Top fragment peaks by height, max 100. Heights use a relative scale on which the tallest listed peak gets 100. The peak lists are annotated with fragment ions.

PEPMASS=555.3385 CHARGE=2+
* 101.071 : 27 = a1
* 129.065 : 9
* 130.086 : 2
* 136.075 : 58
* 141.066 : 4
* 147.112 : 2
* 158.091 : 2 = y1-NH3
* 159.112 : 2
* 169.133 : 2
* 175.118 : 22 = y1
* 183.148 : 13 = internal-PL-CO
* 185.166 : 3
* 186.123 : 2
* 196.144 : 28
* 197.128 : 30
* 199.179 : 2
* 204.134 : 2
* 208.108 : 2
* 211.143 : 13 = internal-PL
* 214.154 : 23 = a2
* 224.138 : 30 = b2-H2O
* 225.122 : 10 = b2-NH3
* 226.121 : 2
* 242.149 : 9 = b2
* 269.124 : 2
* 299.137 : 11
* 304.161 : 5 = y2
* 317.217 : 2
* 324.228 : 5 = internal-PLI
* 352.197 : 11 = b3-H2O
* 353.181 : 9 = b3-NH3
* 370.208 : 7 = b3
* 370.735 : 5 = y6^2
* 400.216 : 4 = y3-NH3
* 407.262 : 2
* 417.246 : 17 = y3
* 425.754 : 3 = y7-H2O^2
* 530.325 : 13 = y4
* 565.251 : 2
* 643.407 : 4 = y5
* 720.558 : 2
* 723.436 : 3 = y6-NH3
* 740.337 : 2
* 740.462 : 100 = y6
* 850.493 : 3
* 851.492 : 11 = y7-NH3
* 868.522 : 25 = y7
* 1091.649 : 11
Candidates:
1. QLQPLIIER | firm, 99%
PTMs: none; Molecular formula: C50H88N14O14; Matched intensity: 67%; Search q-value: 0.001

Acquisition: For digestion, trypsin was used. Measured on Q Exactive. The software merged each recognised isotope cluster into one peak at charge 1.